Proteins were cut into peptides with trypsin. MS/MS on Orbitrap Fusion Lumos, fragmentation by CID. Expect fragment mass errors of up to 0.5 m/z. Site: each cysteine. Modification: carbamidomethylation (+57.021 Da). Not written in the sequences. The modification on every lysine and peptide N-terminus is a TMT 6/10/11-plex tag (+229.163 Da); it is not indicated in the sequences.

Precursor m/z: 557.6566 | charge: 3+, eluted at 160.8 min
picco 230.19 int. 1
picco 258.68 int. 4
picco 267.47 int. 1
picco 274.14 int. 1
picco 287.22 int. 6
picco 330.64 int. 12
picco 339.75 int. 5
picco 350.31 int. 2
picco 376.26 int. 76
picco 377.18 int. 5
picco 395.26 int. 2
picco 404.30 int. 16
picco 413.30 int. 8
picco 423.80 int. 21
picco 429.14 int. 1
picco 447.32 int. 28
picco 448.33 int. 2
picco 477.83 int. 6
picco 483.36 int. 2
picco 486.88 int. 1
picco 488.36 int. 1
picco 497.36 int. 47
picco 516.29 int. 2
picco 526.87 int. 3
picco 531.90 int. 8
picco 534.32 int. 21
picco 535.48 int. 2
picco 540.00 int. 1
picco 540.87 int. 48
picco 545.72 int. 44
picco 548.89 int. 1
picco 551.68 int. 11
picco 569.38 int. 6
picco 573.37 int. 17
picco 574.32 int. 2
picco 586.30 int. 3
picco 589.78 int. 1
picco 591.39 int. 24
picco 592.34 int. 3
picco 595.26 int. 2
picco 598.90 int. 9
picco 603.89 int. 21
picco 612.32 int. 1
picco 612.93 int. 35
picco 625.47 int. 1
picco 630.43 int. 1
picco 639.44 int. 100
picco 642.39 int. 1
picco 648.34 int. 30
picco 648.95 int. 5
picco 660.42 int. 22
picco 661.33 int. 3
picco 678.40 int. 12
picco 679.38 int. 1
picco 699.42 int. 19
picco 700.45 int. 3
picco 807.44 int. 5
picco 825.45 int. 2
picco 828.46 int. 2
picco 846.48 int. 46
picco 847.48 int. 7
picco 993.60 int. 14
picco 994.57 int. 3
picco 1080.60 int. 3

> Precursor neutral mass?
Neutral mass = 3 × (m/z − 1.00728) = 1669.948 Da.

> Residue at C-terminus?
K, lysine.

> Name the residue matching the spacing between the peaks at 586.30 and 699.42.
Here the gap is 113.12, a match for leucine or isoleucine (L/I) with its residue mass of 113.08.

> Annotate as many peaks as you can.
y5-H2O 2+ (330.64); y5 2+ (339.75); y1 (376.26); y1 13C (377.18); y6-H2O 2+ (404.30); y6 2+ (413.30); b5 2+ (423.80); y2 (447.32); y2 13C (448.33); y7-H2O 2+ (477.83); b6 2+ (497.36); b7-H2O 2+ (531.90); y3 (534.32); y3 13C (535.48); b7 2+ (540.87); p-H2O 3+ (551.68); y4-H2O (573.37); y4-H2O 13C (574.32); b3 (586.30); y4 (591.39); y4 13C (592.34); y9-H2O 2+ (598.90); b9-H2O 2+ (603.89); b9 2+ (612.93); b10-H2O 2+ (639.44); b10 2+ (648.34); y5-H2O (660.42); y5 (678.40); y5 13C (679.38); b4 (699.42); b4 13C (700.45); y6-H2O (807.44); y6 (825.45); b5-H2O (828.46); b5 (846.48); b5 13C (847.48); b6 (993.60); b6 13C (994.57); b7 (1080.60)

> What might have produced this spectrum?
NIELFFSGSAK (firm)

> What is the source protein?
DNA (cytosine-5)-methyltransferase 1 (DNMT1, P26358), residues 430 to 440.

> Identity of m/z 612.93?
m/z 612.93 is due to b9 2+, that is, the first 9 residues (NIELFFSGS), charge 2+.

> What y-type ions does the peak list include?
y1, y2, y3, y4, y5 and y6.